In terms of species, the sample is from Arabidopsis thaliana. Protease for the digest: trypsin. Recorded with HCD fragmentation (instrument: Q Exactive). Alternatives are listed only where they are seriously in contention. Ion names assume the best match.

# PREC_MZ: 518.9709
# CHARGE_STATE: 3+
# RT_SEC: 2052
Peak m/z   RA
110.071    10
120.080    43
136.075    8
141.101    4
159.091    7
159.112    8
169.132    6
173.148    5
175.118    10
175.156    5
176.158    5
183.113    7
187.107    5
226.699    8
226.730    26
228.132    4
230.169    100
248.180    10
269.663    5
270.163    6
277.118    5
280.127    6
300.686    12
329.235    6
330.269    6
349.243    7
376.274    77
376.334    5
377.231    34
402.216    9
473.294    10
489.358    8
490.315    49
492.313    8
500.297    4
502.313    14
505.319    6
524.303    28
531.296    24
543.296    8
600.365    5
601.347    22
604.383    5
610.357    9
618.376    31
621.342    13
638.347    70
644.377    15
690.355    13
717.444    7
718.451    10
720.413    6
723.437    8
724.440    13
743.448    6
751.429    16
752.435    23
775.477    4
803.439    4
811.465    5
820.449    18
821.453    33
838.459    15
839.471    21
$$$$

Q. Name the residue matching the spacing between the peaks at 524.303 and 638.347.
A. The step is 114.044; asparagine (N) has residue mass 114.043 and matches it.

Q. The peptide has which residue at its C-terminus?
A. That is lysine (K).

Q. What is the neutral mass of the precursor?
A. 1553.891 Da, from (m/z − 1.00728) × 3.

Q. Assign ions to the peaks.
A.
376.27: y1 +K[TMT6plex]
490.32: y2 +N
618.38: y3 +Q
717.44: y4 +V
524.30: b2 +[TMT6plex]-FF
638.35: b3 +N
751.43: b4 +L
838.46: b5 +S
473.29: y2-NH3
600.37: y3-H2O
601.35: y3-NH3
820.45: b5-H2O
349.24: a1
610.36: a3
723.44: a4
159.11: SV-CO internal
187.11: SV internal
228.13: NL internal
120.08: imm. F
230.17: intact tag

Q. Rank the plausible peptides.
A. [TMT6plex]-FFNLSVQNK[TMT6plex]
Estimated confidence: firm, 99%

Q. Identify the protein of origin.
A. Single-stranded DNA-binding protein WHY1, chloroplastic (WHY1, Q9M9S3), residues 191 to 199 (not unique: other genes encoding it, 4).

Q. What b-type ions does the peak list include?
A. b2, b3, b4 and b5.

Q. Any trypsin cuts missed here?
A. None were missed.

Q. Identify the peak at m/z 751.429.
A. m/z 751.429 is labelled b4, which refers to the first 4 residues (FFNL), charge 1+.